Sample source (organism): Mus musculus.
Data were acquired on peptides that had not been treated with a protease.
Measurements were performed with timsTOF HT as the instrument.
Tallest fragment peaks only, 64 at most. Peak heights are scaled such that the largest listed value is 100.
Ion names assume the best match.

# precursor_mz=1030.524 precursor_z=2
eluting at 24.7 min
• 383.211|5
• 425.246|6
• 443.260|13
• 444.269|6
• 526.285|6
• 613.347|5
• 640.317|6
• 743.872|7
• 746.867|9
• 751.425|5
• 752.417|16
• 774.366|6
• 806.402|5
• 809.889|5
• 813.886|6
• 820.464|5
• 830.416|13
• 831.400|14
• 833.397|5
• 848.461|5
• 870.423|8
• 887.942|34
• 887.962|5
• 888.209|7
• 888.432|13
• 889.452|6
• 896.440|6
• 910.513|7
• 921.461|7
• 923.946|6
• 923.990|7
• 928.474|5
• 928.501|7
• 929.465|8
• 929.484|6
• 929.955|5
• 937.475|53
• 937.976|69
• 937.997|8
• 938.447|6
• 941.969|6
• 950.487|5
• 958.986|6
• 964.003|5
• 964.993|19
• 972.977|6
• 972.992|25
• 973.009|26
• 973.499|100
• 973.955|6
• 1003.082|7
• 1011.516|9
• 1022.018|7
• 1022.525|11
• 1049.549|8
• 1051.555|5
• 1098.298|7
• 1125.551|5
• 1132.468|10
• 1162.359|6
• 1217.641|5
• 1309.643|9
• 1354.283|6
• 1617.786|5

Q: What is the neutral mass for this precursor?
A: 2059.033 Da; that is (m/z − 1.00728) times 2.

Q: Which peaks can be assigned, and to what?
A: 1011.516 y11 | 1125.551 y12 | 1309.643 y14 | 1617.786 y17 | 443.260 b5 | 848.461 b9 | 1049.549 b11 | 1217.641 b13 | 774.366 b17^2 | 831.400 b18^2 | 887.942 b19^2 | 937.475 b20^2 | 972.992 b21^2 | 896.440 y10-18 | 425.246 b5-18 | 928.474 b20-18^2 | 964.003 b21-18^2 | 820.464 a9 | 1022.018 parent-17^2 | 937.976 b20^2 13C | 1022.525 parent-17^2 13C

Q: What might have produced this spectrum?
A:
1. AKAATPPNPSNPADSAGNLVAP | near certain, 99%

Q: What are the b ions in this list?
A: b5, b9, b11, b13, b17, b18, b19, b20 and b21.

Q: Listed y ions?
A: y11, y12, y14 and y17.